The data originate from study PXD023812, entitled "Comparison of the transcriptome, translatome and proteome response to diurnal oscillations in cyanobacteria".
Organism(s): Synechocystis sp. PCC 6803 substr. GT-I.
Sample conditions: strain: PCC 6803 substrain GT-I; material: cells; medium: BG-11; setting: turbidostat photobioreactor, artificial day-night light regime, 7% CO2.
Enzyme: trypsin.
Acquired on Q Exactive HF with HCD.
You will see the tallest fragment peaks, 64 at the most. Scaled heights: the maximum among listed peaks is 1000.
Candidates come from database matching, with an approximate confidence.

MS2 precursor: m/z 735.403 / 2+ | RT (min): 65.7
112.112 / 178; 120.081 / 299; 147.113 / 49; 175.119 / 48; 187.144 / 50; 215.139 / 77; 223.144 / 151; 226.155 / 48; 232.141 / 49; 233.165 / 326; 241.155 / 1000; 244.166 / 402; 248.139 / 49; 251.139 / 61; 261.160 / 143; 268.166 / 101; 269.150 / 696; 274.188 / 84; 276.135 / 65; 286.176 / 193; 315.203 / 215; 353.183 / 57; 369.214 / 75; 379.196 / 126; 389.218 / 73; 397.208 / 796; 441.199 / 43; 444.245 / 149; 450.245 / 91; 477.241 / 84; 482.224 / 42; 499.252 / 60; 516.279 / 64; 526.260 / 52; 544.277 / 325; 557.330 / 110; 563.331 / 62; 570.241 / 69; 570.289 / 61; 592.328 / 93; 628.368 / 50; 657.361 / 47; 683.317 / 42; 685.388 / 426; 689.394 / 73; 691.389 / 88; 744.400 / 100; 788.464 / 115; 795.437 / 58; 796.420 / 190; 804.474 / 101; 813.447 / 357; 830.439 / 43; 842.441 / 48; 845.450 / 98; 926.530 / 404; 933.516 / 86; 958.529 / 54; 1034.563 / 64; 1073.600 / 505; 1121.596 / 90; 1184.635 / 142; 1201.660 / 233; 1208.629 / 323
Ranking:
- [+26.0157]-ELQFLQGAIEAPK	85%
- none of these	15%
Intensity explained: 76%
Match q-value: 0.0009
Protein: Phosphoglycerate kinase (pgk, P74421)
Location: 179-191
Organism: Synechocystis sp.
Precursor neutral mass: 1468.791 Da
Order not shown by the fragments: E1-L2
Fragment annotation:
120.081,imm(F)
147.113,y1
226.155,y2-H2O
233.165,int FL-CO
241.155,a2
244.166,y2
248.139,int QF-CO
251.139,b2-H2O
261.160,int FL
269.150,b2
276.135,int QF
315.203,y3
369.214,a3
379.196,b3-H2O
389.218,int LQF
397.208,b3
444.245,y4
516.279,a4
544.277,b4
557.330,y5
592.328,y11-H2O^2+
628.368,y6
657.361,b5
685.388,y7
795.437,y8-H2O
796.420,y8-NH3
813.447,y8
842.441,b7
926.530,y9
1073.600,y10
1184.635,y11-NH3
1201.660,y11
1208.629,b11-H2O